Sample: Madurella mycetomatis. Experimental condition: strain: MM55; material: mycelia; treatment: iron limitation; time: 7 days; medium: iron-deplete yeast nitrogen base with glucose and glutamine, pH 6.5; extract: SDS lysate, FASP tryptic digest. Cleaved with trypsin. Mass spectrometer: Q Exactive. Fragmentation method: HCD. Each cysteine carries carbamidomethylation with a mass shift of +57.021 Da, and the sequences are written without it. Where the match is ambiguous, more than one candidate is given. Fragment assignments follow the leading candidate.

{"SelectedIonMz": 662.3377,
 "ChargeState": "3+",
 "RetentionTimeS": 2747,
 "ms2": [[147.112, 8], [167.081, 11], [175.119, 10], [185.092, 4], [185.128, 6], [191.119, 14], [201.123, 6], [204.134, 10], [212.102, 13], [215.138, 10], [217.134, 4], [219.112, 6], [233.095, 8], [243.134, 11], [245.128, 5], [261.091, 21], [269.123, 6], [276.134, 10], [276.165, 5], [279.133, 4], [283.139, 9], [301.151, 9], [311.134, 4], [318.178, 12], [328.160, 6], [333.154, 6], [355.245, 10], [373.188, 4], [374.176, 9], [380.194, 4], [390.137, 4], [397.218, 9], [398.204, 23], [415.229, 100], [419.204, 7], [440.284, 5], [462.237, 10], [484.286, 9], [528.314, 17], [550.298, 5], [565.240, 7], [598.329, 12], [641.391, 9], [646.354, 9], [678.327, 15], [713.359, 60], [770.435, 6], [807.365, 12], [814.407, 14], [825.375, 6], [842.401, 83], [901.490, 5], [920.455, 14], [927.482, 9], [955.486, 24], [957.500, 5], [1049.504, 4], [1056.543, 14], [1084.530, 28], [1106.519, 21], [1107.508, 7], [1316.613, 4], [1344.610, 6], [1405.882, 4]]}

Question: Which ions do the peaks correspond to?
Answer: 147.11 = y1, 204.13 = y2, 318.18 = y3, 415.23 = y4, 528.31 = y5, 641.39 = y6, 770.44 = y7, 901.49 = y8, 355.25 = b3, 484.29 = b4, 598.33 = b5, 713.36 = b6, 842.40 = b7, 955.49 = b8, 1084.53 = b9, 1344.61 = b11, 301.15 = y3-NH3, 397.22 = y4-H2O, 398.20 = y4-NH3, 807.37 = y14-NH3++, 825.38 = b7-NH3, 814.41 = a7, 1316.61 = a11, 212.10 = int(PN), 215.14 = int(EL-CO), 233.10 = int(EM-CO), 243.13 = int(EL), 261.09 = int(EM), 269.12 = int(PNG), 374.18 = int(LEM)

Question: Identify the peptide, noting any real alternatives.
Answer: {"RVVENDELEMEIIPNGK": "almost certain, 99%"}
Likely co-fragmented peptide: AFGELELCETR/2 at m/z 662.82, with 175.12 = y1, 219.11 = b2, 276.13 = b3, 276.17 = y2, 565.24 = y4, 678.33 = y5, 920.46 = y7, 1106.52 = y9